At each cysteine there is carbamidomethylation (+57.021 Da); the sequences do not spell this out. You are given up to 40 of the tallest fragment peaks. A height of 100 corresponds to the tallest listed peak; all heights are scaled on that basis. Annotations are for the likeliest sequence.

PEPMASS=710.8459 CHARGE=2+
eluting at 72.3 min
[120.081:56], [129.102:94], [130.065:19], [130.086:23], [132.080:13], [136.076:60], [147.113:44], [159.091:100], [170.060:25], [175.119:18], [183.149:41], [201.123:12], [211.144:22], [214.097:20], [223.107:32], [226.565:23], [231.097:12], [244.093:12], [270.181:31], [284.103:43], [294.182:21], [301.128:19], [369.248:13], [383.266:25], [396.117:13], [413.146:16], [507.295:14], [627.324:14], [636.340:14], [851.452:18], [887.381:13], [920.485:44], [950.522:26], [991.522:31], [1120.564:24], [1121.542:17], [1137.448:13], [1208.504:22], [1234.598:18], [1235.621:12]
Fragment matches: 147.113: y(1) +K; 294.182: y(2) +F; 507.295: y(4) +NV; 636.340: y(5) +E; 920.485: y(8) +GNL; 991.522: y(9) +A; 1120.564: y(10) +E; 1234.598: y(11) +N; 301.128: b(2) +WN; 129.102: y(1)-H2O; 130.086: y(1)-NH3; 284.103: b(2)-NH3; 413.146: b(3)-NH3; 244.093: int. NE; 120.081: F immonium; 159.091: W immonium
Hits:
* WNEAGNLENVFK, 0.99
Precursor error: -0.7 ppm
Bond coverage: 8 of 11
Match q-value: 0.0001
Protein: ATPase (Ferpe_0159, H9U9W9)
Neutral mass: 1419.677 Da
Order not fixed by the main ion series: G5-L7, N9-V10

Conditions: The sample material stems from Fervidobacterium pennivorans DSM 9078. For digestion, trypsin was used. The instrument used was Orbitrap Exploris 480.